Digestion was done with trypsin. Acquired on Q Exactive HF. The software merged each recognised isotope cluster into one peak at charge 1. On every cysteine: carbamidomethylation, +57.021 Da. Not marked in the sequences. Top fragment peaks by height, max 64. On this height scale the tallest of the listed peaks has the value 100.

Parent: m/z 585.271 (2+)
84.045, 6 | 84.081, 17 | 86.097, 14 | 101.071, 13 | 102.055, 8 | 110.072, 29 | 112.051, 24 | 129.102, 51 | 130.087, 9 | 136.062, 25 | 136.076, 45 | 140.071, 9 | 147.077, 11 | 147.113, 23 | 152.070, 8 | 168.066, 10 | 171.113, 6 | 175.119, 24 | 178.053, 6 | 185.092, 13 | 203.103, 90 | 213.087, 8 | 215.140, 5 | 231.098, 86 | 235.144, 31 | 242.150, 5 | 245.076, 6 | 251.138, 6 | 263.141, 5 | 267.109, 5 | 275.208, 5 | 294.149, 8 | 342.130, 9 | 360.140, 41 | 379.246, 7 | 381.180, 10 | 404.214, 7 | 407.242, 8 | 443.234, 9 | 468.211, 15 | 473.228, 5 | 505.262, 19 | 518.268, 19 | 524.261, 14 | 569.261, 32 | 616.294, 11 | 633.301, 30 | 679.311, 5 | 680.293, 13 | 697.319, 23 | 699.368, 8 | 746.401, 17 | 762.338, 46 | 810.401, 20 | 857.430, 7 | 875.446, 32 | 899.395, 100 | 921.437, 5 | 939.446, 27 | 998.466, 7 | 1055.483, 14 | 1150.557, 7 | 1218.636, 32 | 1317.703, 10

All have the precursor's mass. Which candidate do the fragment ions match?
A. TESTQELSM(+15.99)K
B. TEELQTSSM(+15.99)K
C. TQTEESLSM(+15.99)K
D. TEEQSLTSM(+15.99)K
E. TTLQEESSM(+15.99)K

B - TEELQTSSM(+15.99)K. Count the b and y ions that match: 5 for A, 11 for B, 3 for C, 7 for D and 5 for E.

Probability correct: 99%
Peak labels: 203.10 (a(2)+); 231.10 (b(2)+); 129.10 (y(1)-H2O+); 360.14 (b(3)+); 875.45 (y(8)-CH4SO+); 569.26 (y(5)+); 939.45 (y(8)+); 147.11 (y(1)+); 697.32 (y(6)+); 810.40 (y(7)+); 505.26 (y(5)-CH4SO+); 84.08 (immonium K-NH3); 746.40 (y(7)-CH4SO+); 468.21 (y(4)+); 86.10 (immonium L/I); 680.29 (y(6)-NH3+); 101.07 (immonium Q); 381.18 (y(3)+); 130.09 (y(1)-NH3+); 342.13 (b(3)-H2O+); 294.15 (y(2)+); 213.09 (b(2)-H2O+); 102.06 (immonium E); 404.21 (y(4)-CH4SO+); 84.05 (immonium E-H2O); 473.23 (b(4)+); 921.44 (y(8)-H2O+); 679.31 (y(6)-H2O+)